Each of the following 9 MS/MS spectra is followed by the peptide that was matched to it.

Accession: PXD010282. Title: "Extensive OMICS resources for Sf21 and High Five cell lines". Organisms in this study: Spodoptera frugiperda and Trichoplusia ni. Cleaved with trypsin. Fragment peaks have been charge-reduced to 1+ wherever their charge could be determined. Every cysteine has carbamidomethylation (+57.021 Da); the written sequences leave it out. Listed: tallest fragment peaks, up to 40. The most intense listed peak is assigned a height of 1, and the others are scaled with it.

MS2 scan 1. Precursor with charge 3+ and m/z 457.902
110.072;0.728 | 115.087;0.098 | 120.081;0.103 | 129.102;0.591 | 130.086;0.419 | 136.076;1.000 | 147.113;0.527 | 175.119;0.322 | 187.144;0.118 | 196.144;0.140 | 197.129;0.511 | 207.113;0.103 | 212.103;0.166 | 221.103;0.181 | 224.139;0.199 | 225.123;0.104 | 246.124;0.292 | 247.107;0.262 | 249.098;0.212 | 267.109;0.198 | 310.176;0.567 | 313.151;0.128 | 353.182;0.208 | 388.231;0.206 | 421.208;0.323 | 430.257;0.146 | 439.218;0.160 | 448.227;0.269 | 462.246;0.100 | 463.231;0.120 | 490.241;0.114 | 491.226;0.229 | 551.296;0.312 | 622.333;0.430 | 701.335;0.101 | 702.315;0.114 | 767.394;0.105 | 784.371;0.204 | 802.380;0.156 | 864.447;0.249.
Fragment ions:
147.113  y_1
310.176  y_2
439.218  y_3
767.394  y_6
864.447  y_7
129.102  y_1-H2O
130.086  y_1-NH3
421.208  y_3-H2O
224.139  b_2-H2O
225.123  b_2-NH3
353.182  b_3-H2O
490.241  b_4-H2O
491.226  b_4-NH3
701.335  b_6-H2O
702.315  b_6-NH3
802.380  b_7-H2O
212.103  internal-PN
249.098  internal-EH-H2O
267.109  internal-EH
313.151  internal-PNT
110.072  immonium H
136.076  immonium Y
Top candidate: QLEHPNTIEYK
Match probability: 99%
Molecular formula: C61H94N16O20
Calculated mass: 1370.6830 Da
Matched intensity: 63%
Cleavages seen: 5 of 10
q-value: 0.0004
Neutral mass: 1370.684 Da
Residues whose order the peaks leave open: Q1-H4, N6-I8

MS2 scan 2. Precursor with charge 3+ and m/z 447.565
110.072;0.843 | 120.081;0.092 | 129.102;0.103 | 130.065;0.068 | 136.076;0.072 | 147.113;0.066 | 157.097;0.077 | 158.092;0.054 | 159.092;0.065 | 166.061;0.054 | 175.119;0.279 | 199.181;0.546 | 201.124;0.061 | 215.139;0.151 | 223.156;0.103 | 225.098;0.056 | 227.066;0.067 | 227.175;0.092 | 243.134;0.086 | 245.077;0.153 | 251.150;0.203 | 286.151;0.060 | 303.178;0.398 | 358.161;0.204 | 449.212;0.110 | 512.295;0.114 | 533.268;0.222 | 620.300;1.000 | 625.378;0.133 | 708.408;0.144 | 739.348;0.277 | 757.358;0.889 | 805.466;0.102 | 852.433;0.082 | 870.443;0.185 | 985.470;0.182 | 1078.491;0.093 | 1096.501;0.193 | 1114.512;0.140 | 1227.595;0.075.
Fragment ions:
175.119  y_1
303.178  y_2
533.268  y_4
620.300  y_5
757.358  y_6
870.443  y_7
985.470  y_8
1114.512  y_9
1227.595  y_10
227.175  b_2
158.092  y_1-NH3
286.151  y_2-NH3
739.348  y_6-H2O
852.433  y_7-H2O
1096.501  y_9-H2O
199.181  a_2
215.139  internal-LE-CO
223.156  internal-LH-CO
225.098  internal-HS
227.066  internal-ED-H2O
243.134  internal-LE
245.077  internal-ED
251.150  internal-LH
358.161  internal-LED
110.072  immonium H
Top candidate: LLEDLHSTEQR
Match probability: 99%
Molecular formula: C56H93N17O21
Calculated mass: 1339.6732 Da
Matched intensity: 83%
Cleavages seen: 9 of 10
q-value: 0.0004
Neutral mass: 1339.673 Da
Residues whose order the peaks leave open: T8-E9

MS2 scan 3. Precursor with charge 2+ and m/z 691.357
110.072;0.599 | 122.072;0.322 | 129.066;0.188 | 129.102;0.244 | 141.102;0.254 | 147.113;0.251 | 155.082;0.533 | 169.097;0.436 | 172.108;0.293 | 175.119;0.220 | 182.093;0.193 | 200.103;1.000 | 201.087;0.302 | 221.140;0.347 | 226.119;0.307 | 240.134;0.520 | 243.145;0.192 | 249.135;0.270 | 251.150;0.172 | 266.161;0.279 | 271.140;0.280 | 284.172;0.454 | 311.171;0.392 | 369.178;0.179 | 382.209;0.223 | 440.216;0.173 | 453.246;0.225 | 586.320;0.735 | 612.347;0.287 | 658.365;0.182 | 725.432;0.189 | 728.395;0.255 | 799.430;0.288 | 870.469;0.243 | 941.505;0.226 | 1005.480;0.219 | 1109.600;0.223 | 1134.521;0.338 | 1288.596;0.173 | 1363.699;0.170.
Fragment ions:
147.113  y_1
284.172  y_2
612.347  y_5
725.432  y_6
200.103  b_2
271.140  b_3
129.102  y_1-H2O
266.161  y_2-H2O
182.093  b_2-H2O
172.108  a_2
243.145  a_3
110.072  immonium H
Top candidate: QAAEEQLSQIHK
Match probability: 99%
Molecular formula: C58H96N18O21
Calculated mass: 1380.6997 Da
Matched intensity: 34%
Cleavages seen: 6 of 11
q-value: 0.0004
Neutral mass: 1380.699 Da
Residues whose order the peaks leave open: Q1-A2, E4-Q6, S8-I10

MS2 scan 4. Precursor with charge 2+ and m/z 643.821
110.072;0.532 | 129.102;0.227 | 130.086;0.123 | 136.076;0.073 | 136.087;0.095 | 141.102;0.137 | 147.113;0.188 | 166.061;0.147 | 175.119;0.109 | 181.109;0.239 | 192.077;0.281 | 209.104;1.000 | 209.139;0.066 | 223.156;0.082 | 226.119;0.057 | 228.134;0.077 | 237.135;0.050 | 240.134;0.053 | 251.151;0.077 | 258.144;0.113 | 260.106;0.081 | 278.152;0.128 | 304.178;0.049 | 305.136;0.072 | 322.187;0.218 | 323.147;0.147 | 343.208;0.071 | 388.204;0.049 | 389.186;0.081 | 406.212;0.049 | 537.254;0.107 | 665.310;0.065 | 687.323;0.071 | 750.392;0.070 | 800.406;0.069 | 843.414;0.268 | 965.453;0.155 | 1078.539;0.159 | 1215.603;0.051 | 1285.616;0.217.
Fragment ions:
147.113  y_1
278.152  y_2
406.212  y_3
537.254  y_4
665.310  y_5
965.453  y_8
1078.539  y_9
1215.603  y_10
209.104  b_2
322.187  b_3
750.392  b_7
129.102  y_1-H2O
130.086  y_1-NH3
388.204  y_3-H2O
389.186  y_3-NH3
304.178  b_3-H2O
181.109  a_2
223.156  internal-HL-CO
228.134  internal-LN
251.151  internal-HL
260.106  internal-QM
110.072  immonium H
Top candidate: AHLNSVQMQMK
Match probability: 99%
Molecular formula: C53H91N17O16S2
Calculated mass: 1285.6271 Da
Matched intensity: 64%
Cleavages seen: 8 of 10
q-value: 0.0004
Neutral mass: 1285.627 Da
Residues whose order the peaks leave open: N4-V6

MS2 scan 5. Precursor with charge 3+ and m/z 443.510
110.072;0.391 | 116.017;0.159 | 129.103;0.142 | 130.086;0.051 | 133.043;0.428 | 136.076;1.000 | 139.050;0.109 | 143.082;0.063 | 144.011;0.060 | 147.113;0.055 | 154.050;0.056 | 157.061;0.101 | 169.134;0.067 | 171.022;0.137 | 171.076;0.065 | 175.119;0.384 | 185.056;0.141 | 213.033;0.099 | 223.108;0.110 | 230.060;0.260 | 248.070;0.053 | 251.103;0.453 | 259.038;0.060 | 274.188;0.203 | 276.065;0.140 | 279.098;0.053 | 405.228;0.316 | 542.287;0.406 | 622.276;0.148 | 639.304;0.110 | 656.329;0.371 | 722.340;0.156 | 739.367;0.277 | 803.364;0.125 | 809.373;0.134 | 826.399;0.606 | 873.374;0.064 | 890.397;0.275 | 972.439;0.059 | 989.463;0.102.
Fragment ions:
175.119  y_1
274.188  y_2
405.228  y_3
542.287  y_4
656.329  y_5
803.364  y_6
890.397  y_7
276.065  b_2
639.304  y_5-NH3
739.367  y_6-CH4SO
826.399  y_7-CH4SO
873.374  y_7-NH3
989.463  y_8-CH4SO
133.043  a_1
248.070  a_2
223.108  internal-YS-CO
251.103  internal-YS
279.098  internal-DY
110.072  immonium H
136.076  immonium Y
Top candidate: CDYSM[Oxidation]NHMVR
Match probability: 99%
Molecular formula: C52H81N17O18S3
Calculated mass: 1327.5108 Da
Matched intensity: 73%
Cleavages seen: 8 of 9
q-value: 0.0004
Neutral mass: 1327.508 Da
Residues whose order the peaks leave open: C1-D2

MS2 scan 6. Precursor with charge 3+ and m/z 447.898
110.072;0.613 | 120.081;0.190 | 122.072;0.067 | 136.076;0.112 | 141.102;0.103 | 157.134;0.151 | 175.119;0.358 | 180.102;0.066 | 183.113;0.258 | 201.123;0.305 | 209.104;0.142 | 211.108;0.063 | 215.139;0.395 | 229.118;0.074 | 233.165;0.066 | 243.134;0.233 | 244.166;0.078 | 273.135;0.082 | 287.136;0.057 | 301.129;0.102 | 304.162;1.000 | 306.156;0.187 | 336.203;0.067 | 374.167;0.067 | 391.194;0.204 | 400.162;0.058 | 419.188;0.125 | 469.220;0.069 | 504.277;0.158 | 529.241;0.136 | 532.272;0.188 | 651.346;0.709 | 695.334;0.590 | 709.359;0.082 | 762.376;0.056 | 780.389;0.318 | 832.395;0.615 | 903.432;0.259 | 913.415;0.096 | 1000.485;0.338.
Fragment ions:
175.119  y_1
304.162  y_2
419.188  y_3
532.272  y_4
695.334  y_5
832.395  y_6
903.432  y_7
1000.485  y_8
229.118  b_2
287.136  y_2-NH3
211.108  b_2-H2O
201.123  a_2
209.104  internal-AH
273.135  internal-HY-CO
301.129  internal-HY
306.156  internal-PAH
469.220  internal-PAHY
529.241  internal-HYLD
110.072  immonium H
136.076  immonium Y
Top candidate: EVIPAHYLDER
Match probability: 99%
Molecular formula: C60H92N16O19
Calculated mass: 1340.6725 Da
Matched intensity: 61%
Cleavages seen: 9 of 10
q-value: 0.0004
Neutral mass: 1340.672 Da
Residues whose order the peaks leave open: E1-V2

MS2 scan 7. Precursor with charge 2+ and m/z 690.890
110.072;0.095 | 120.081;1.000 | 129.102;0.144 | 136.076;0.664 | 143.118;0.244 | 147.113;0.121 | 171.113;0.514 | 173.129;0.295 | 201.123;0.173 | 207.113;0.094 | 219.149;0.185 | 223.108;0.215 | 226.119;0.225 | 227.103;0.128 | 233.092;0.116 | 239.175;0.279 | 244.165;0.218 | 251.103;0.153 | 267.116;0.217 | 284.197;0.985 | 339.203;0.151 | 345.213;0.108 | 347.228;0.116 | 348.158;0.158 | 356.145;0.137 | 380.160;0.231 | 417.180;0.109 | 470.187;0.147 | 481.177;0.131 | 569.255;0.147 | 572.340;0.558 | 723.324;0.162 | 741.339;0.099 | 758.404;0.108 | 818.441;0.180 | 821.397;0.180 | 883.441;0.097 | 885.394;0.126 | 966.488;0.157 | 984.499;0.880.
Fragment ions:
147.113  y_1
244.165  y_2
345.213  y_3
758.404  y_7
984.499  y_9
171.113  b_2
284.197  b_3
129.102  y_1-H2O
966.488  y_9-H2O
143.118  a_2
356.145  internal-PEE
470.187  internal-PEEN
569.255  internal-PEENV
Top candidate: GLLLPEENVATPK
Match probability: 99%
Molecular formula: C62H105N15O20
Calculated mass: 1379.7660 Da
Matched intensity: 39%
Cleavages seen: 7 of 12
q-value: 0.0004
Neutral mass: 1379.765 Da
Residues whose order the peaks leave open: G1-L2, P5-E6, E7-A10

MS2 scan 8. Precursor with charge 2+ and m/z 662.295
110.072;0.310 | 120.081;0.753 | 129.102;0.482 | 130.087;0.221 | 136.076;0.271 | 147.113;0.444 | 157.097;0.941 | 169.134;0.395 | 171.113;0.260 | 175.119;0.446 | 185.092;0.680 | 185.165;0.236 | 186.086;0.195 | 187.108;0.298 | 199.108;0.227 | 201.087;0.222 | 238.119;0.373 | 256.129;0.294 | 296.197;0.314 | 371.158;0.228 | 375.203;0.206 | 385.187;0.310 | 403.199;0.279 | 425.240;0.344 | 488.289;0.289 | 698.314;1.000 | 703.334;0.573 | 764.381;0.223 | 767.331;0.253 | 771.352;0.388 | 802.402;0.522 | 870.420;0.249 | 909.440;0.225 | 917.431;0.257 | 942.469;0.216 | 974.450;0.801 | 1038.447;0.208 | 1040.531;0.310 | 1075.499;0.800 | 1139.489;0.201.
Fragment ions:
175.119  y_1
767.331  y_5
1038.447  y_8
1139.489  y_9
185.092  b_2
703.334  y_5-CH4SO
802.402  y_6-CH4SO
917.431  y_7-CH4SO
974.450  y_8-CH4SO
1075.499  y_9-CH4SO
157.097  a_2
Top candidate: SPTGDVCWVM[Oxidation]R
Match probability: 90%
Molecular formula: C55H86N16O18S2
Calculated mass: 1322.5747 Da
Matched intensity: 37%
Cleavages seen: 4 of 10
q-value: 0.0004
Neutral mass: 1322.575 Da
Residues whose order the peaks leave open: S1-P2, G4-V6, C7-M10

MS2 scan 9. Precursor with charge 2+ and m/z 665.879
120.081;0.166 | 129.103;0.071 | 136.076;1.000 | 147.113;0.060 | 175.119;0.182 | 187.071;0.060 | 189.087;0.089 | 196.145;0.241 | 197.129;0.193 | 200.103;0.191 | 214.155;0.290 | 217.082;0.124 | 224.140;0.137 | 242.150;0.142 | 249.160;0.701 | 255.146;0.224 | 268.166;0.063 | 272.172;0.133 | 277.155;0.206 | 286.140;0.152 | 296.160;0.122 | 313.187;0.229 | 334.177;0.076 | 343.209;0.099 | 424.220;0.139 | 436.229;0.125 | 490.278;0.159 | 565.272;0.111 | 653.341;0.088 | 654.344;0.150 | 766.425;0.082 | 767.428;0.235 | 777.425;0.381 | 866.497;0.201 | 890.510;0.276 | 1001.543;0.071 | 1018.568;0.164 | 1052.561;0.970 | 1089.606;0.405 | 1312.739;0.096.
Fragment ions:
175.119  y_1
436.229  y_3
565.272  y_4
777.425  y_6
890.510  y_7
1018.568  y_8
1089.606  y_9
242.150  b_2
313.187  b_3
1001.543  y_8-NH3
224.140  b_2-H2O
296.160  b_3-NH3
424.220  b_4-NH3
214.155  a_2
120.081  immonium F
Top candidate: QLAQLIVENFR
Match probability: 85%
Runners-up: QLAQIIVENFR [15%]
The sequence fits with Ile and with Leu.
Molecular formula: C60H99N17O17
Calculated mass: 1329.7405 Da
Matched intensity: 34%
Cleavages seen: 7 of 10
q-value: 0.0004
Neutral mass: 1329.743 Da
Residues whose order the peaks leave open: Q1-L2, I6-V7, N9-F10